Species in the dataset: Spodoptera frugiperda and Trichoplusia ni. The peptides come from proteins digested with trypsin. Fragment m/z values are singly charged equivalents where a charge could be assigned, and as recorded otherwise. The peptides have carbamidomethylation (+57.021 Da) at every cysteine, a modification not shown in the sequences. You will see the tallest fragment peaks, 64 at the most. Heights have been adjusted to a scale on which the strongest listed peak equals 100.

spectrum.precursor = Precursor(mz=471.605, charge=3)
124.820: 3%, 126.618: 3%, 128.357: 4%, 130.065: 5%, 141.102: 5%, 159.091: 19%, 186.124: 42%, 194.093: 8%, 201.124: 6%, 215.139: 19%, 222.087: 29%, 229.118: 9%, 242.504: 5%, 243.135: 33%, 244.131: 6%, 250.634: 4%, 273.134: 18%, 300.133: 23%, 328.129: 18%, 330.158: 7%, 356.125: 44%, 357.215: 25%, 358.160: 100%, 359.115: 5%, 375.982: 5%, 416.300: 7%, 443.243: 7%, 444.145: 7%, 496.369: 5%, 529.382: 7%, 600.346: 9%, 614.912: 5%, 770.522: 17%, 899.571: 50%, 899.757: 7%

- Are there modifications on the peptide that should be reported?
  No reportable modification.

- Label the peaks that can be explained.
  416.300 -> y3, 529.382 -> y4, 770.522 -> y6, 899.571 -> y7, 600.346 -> y9(2+), 186.124 -> a2, 159.091 -> immonium W

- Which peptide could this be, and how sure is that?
  NVNWEQLLLRK
Conf.: 99%

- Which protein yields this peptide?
  protein kinase C (LOC118263990, A0A9R0CX28, Spodoptera frugiperda), residues 976 to 986; it is shared, with other genes numbering 1.

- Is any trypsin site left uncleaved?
  1, located after R10.

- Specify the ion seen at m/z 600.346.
  m/z 600.346 is y9(2+): the last 9 residues (NWEQLLLRK), charge 2+.

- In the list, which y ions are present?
  y3, y4, y6, y7 and y9.